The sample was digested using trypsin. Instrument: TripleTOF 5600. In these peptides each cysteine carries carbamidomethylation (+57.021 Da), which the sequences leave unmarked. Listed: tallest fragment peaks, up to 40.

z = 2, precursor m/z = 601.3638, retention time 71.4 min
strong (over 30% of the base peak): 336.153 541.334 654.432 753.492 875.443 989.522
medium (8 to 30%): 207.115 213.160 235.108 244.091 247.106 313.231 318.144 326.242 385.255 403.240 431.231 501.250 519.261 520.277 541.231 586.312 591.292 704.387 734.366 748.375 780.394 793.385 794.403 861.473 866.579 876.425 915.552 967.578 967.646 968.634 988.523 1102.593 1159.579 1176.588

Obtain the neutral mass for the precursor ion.
A neutral mass of 1200.713 Da follows from (m/z − 1.00728) × 2.

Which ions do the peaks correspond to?
y3: 385.255
y6: 654.432
y7: 753.492
y8: 866.579
y9: 967.646
b2: 235.108
b3: 336.153
b3-H2O: 318.144
b4-H2O: 431.231
a2: 207.115
int(LVL): 326.242

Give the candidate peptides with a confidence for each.
AYTLVLGVLPR
P(correct): 90%

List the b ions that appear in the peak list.
b2 and b3.

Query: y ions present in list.
y3, y6, y7, y8 and y9.

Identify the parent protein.
Platelet-activating factor acetylhydrolase IB subunit alpha1 (GSONMT00047268001, A0A060XNK8), residues 172 to 182 (shared; other genes: 3).